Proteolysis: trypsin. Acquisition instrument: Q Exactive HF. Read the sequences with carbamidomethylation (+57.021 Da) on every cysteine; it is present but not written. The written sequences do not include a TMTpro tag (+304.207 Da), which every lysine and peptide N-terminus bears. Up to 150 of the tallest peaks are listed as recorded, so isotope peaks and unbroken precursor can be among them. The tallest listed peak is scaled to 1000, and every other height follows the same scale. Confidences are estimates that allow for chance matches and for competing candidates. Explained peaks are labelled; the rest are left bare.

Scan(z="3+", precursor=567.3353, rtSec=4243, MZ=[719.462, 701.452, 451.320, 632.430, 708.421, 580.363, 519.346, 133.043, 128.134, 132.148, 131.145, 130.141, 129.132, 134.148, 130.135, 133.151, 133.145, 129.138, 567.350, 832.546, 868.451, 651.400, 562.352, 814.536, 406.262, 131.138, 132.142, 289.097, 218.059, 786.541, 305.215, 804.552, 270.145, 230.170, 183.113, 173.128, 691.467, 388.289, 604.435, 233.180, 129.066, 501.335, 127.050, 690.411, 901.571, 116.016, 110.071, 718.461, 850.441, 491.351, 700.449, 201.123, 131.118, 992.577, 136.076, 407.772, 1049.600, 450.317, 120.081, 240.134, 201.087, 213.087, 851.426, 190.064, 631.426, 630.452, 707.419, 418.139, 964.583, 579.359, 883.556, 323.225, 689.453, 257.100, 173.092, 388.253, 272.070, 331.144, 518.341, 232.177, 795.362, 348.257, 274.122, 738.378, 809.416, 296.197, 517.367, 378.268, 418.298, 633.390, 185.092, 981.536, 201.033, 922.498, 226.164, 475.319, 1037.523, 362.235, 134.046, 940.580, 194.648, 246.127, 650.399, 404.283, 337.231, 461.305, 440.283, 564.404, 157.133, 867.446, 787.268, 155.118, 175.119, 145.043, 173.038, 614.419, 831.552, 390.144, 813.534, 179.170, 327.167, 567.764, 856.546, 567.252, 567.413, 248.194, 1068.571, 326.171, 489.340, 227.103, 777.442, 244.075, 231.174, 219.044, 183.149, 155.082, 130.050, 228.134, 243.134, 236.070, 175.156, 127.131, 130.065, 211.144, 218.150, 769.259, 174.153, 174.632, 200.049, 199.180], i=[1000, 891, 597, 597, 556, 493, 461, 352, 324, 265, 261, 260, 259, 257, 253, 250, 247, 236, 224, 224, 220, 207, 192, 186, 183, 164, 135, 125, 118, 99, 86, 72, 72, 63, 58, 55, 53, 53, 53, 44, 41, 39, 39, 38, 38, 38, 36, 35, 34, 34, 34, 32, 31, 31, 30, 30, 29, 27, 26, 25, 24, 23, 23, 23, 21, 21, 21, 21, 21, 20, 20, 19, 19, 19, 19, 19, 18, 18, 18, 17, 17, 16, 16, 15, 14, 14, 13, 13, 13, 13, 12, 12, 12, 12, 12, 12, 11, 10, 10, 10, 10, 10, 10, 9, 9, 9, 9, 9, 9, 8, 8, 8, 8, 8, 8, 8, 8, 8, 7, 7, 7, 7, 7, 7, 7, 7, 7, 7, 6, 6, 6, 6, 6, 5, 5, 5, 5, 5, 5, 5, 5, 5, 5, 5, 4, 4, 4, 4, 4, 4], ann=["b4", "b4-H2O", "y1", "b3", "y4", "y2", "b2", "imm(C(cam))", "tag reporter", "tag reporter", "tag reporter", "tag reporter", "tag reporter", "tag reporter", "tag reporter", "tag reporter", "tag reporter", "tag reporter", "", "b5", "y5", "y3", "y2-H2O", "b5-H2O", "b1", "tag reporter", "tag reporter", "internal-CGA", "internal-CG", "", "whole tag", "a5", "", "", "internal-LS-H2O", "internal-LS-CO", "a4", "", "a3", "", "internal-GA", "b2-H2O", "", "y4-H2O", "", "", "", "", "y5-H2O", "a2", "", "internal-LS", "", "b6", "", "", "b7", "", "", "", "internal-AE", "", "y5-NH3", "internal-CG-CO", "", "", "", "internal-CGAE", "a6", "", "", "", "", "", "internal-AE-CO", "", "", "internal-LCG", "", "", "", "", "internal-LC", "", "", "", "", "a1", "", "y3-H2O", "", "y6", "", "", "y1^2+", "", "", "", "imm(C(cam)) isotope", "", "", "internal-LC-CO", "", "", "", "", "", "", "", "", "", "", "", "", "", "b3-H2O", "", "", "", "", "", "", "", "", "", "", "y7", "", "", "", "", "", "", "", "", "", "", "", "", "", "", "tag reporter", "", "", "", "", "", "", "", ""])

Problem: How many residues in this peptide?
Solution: 10 residues in total.

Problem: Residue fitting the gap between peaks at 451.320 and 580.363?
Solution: The separation is 129.043, consistent with glutamate (E) at residue mass 129.043.

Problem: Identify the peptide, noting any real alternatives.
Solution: TLLSLCGAEK (99%)

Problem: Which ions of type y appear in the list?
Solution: y1, y2, y3, y4, y5, y6 and y7.